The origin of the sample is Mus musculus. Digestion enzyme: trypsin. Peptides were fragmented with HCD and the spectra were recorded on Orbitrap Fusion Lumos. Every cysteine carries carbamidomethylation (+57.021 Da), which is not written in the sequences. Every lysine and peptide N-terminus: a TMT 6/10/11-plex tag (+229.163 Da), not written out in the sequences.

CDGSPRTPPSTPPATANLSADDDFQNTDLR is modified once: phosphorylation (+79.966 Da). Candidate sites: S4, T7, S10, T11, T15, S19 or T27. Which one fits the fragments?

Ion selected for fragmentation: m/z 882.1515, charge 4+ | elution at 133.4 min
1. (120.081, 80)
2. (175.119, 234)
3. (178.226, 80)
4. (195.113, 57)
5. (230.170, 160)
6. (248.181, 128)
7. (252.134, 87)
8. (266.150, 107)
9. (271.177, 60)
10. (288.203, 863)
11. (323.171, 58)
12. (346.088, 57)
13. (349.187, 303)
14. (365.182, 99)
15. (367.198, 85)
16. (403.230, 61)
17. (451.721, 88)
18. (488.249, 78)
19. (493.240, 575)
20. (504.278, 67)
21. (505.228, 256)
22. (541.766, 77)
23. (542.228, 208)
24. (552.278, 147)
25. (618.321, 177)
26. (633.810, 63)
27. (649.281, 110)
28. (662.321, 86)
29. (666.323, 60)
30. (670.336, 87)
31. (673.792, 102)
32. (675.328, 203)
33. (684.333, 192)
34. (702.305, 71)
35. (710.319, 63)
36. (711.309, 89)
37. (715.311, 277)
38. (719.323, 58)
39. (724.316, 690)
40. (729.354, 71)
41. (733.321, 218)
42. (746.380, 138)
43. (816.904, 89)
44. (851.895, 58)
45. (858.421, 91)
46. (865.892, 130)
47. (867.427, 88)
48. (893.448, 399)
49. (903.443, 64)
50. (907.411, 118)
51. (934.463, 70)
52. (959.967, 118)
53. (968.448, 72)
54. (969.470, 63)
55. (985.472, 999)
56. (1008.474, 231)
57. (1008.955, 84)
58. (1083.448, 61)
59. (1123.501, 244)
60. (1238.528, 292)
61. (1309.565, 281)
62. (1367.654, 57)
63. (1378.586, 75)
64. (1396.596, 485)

T7 is the modified position, so the peptide reads CDGSPRT[Phospho]PPSTPPATANLSADDDFQNTDLR. The site that agrees with b6++ at 451.721 and b4 at 649.281 is T7 and not S4. b7++ at 542.228 and b7 at 1083.448 will fit T7 but will not fit S10. Putting the modification on T7 matches b7++ at 542.228 and b7 at 1083.448; putting it on T11 does not.

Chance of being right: 95%
Lower-ranked matches: CDGS[Phospho]PRTPPSTPPATANLSADDDFQNTDLR, 5%
Peaks accounted for, assuming the first:
ion	m/z
b7-H3PO4	985.472
y2	288.203
b11-H2O++	724.316
b7-H3PO4++	493.240
y12	1396.596
y7	893.448
y10	1238.528
y11	1309.565
b2	505.228
y9	1123.501
y1	175.119
y8	1008.474
b11++	733.321
b7++	542.228
b11-H3PO4++	684.333
y5	618.321
cleaved tag	230.170
PPATAN internal	552.278
y6	746.380
b14++	865.892
b17-H3PO4++	959.967
b15-H2O++	907.411
b4	649.281
PPA internal	266.150
b10-H2O++	673.792
y6-NH3++	365.182
b14-H3PO4++	816.904
b15-H3PO4++	867.427
b6++	451.721
TPPA internal	367.198
b17++	1008.955
immonium F	120.081
b8-H3PO4++	541.766
y12-H2O	1378.586
y6-NH3	729.354
y4	504.278
b10-H3PO4++	633.810
y3	403.230
b7	1083.448
y2-NH3	271.177
b11-H3PO4	1367.654
PP internal	195.113
DDD internal	346.088